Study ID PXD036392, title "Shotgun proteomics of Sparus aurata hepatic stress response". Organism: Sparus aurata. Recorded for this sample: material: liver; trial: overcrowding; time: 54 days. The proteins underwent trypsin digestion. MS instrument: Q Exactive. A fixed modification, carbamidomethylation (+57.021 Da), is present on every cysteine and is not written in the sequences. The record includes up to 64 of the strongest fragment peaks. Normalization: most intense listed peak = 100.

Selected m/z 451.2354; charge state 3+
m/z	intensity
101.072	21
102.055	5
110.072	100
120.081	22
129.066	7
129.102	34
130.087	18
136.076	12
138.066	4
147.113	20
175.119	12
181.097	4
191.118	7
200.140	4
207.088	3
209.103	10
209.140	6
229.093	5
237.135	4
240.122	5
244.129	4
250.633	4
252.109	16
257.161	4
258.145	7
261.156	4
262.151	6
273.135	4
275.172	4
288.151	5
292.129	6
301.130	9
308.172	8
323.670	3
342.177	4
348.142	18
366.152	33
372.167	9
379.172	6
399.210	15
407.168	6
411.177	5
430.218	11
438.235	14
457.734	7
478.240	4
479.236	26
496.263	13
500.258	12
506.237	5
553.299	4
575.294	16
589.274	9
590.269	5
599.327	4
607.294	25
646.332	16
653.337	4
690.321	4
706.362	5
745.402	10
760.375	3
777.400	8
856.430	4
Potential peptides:
  HNNLQVAHYQK (prob. 0.99)
Modifications: none | Monoisotopic mass: 1350.6793 Da | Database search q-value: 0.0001 | Precursor neutral mass: 1350.684 Da
Peak identities:
* 101.072 = imm Q
* 110.072 = imm H
* 129.102 = y1-18
* 130.087 = y1-17
* 136.076 = imm Y
* 147.113 = y1
* 209.103 = internal AH
* 229.093 = internal NN
* 240.122 = b4^2
* 252.109 = b2
* 257.161 = y2-18
* 258.145 = y2-17
* 273.135 = internal HY-28
* 275.172 = y2
* 288.151 = y4^2
* 292.129 = internal YQ
* 301.130 = internal HY
* 308.172 = internal VAH
* 323.670 = y5^2
* 342.177 = internal NNL
* 348.142 = b3-18
* 366.152 = b3
* 372.167 = internal AHY
* 438.235 = y3
* 457.734 = b8^2
* 479.236 = b4
* 575.294 = y4
* 590.269 = b5-17
* 607.294 = b5
* 646.332 = y5
* 706.362 = b6
* 745.402 = y6
* 760.375 = b7-17
* 777.400 = b7
* 856.430 = y7-17